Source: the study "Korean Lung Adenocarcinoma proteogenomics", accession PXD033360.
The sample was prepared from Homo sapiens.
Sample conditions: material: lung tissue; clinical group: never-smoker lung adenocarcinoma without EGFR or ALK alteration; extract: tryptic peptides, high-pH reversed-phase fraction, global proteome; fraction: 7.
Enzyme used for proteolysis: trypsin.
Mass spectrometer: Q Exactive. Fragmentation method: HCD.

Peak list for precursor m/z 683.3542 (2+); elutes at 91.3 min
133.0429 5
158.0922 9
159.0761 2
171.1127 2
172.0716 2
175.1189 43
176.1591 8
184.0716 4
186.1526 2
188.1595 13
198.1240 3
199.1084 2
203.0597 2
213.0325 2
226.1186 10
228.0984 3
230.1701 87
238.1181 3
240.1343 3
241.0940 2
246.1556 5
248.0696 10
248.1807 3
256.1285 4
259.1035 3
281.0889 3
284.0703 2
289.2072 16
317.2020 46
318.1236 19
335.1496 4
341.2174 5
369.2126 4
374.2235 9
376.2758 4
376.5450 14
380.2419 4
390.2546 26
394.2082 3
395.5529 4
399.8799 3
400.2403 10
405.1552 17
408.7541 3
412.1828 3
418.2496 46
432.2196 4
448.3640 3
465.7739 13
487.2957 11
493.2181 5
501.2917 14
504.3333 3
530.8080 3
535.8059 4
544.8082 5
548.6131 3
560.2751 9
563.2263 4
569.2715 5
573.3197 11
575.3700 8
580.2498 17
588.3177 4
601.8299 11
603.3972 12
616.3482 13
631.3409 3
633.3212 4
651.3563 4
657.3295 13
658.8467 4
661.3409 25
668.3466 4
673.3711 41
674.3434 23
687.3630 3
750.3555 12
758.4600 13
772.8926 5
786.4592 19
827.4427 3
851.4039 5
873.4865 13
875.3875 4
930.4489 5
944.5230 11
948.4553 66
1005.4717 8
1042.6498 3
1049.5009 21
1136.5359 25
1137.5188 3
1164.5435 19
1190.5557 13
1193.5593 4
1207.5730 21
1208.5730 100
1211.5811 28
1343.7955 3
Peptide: [TMT6plex]-STPTGISASC[Carbamidomethyl]R (firm)
Chemical formula: C52[13C]4H97N16[15N]O20S | Theoretical neutral mass: 1364.6921 Da | Error: +1.3 ppm | Explained intensity: 53% | Cleavages seen: 10 of 10 | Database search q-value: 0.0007 | Precursor neutral mass: 1364.694 Da | Peptide ends: one end was not made by the enzyme
Peaks accounted for:
175.1189,y1
335.1496,y2
493.2181,y4
580.2498,y5
750.3555,y7
851.4039,y8
948.4553,y9
1049.5009,y10
317.2020,b1
418.2496,b2
616.3482,b4
673.3711,b5
786.4592,b6
873.4865,b7
944.5230,b8
158.0922,y1-NH3
318.1236,y2-NH3
405.1552,y3-NH3
563.2263,y5-NH3
930.4489,y9-H2O
400.2403,b2-H2O
289.2072,a1
390.2546,a2
758.4600,a6
674.3434,prec-H2O++
159.0761,int TG
171.1127,int GI
199.1084,int TP
238.1181,int PTG-H2O
248.0696,int SC[Carbamidomethyl]
256.1285,int PTG
369.2126,int PTGI
133.0429,immonium C(cam)
230.1701,whole tag